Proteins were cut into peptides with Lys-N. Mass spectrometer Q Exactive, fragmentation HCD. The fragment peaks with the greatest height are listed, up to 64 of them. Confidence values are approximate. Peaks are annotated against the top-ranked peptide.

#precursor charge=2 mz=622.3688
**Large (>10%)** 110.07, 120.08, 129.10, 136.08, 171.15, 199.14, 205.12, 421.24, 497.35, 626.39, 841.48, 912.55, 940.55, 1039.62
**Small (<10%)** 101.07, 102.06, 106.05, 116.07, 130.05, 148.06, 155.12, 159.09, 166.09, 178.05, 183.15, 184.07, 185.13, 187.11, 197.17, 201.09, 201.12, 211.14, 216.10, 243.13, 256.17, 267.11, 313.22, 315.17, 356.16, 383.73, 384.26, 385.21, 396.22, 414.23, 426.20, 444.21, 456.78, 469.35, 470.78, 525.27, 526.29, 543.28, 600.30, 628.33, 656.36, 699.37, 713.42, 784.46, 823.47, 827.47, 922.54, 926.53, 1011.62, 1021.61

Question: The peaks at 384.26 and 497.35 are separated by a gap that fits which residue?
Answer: The match is leucine or isoleucine (L/I): gap 113.09, residue mass 113.08.

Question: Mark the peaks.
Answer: y1 +S 106.05, y2 +V 205.12, b3 +KIA 313.22, b4 +A 384.26, b5 +L 497.35, b6 +E 626.39, b7 +S 713.42, b8 +A 784.46, b9 +G 841.48, b9(2+) 421.24, b10 +V 940.55, b10(2+) 470.78, b11 +V 1039.62, y2-18 187.11, b8-18(2+) 383.73, b9-18 823.47, b10-18 922.54, b11-18 1021.61, a5 469.35, a10 912.55, a11 1011.62, internal VV-28 171.15, internal IA 185.13, internal VV 199.14, internal SAG 216.10, internal LE 243.13, internal IAA 256.17, internal SAGV 315.17, internal AALE 385.21, imm(E) 102.06

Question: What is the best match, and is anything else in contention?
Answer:
1. KIAALESAGVVVS - 0.99